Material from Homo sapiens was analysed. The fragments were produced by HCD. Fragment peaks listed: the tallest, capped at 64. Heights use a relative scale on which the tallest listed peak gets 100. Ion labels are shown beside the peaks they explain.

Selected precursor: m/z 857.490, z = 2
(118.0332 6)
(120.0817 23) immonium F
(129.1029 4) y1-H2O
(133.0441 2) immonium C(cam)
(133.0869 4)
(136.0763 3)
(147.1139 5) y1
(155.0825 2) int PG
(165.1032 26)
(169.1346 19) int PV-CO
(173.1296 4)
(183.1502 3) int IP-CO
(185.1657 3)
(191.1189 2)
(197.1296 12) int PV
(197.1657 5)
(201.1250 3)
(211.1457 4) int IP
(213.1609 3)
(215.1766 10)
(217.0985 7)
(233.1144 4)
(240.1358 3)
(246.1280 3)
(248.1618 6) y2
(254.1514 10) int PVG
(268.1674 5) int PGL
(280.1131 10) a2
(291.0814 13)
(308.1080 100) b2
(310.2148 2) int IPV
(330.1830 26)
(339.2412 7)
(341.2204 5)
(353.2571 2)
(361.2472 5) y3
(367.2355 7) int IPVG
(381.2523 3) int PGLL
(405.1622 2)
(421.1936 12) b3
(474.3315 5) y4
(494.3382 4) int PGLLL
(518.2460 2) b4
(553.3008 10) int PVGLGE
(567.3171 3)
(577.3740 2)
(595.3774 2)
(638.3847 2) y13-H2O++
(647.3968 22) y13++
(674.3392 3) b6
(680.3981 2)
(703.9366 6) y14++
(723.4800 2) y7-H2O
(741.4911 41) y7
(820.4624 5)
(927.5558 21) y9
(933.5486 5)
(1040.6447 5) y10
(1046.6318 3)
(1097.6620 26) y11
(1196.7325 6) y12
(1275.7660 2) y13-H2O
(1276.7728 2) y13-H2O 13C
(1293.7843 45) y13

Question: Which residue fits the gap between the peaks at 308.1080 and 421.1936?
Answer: A residue mass of 113.0841, that of leucine or isoleucine (L/I), matches the observed gap of 113.0856.

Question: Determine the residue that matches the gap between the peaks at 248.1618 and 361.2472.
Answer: The step is 113.0854; leucine or isoleucine (L/I) has residue mass 113.0841 and matches it.

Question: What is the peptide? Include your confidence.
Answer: FC(cam)IPVGLGEPGLLLTK, probability 0.99

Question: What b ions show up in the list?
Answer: b2, b3, b4 and b6.

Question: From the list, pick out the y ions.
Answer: y1, y2, y3, y4, y7, y9, y10, y11, y12, y13 and y14.